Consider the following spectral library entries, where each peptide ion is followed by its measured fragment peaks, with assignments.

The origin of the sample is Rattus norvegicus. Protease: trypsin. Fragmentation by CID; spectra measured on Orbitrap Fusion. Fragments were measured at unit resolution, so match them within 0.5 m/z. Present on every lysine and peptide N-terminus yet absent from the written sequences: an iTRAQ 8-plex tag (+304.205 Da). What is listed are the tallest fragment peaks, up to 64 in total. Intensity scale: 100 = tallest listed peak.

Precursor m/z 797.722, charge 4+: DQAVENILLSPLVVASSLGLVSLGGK
385.31	5	?
451.35	8	y1
470.34	5	?
481.31	14	?
497.33	5	?
508.43	16	y2
523.59	5	?
523.91	12	?
524.35	6	?
537.32	11	?
537.82	100	?
538.33	50	?
538.82	13	?
539.34	4	?
565.43	42	y3
566.44	9	y3 isotope
593.90	5	?
594.41	73	?
594.92	28	?
595.39	13	?
619.41	7	b3
633.32	10	?
634.37	6	?
636.35	16	?
650.96	36	?
651.44	30	?
651.93	11	?
678.53	8	y4
685.42	6	?
693.45	12	?
694.45	44	?
694.97	21	?
695.44	8	?
718.48	11	b4
719.47	5	b4 isotope
765.54	15	y5
766.50	7	y5 isotope
779.44	29	?
780.42	27	?
781.41	5	?
847.49	6	b5
864.53	5	y6
869.82	5	?
899.01	5	?
901.12	40	y16++
901.61	37	?
902.09	17	?
902.58	6	?
944.61	57	y17++
945.09	56	?
945.65	32	?
946.16	6	?
961.55	26	b6
962.52	13	b6 isotope
1001.10	52	y18++
1001.64	53	?
1002.15	33	?
1002.64	9	?
1057.70	48	y19++
1058.18	56	?
1058.70	34	?
1059.27	9	?
1074.62	19	b7
1075.62	10	b7 isotope
ID confidence: almost certain, 99%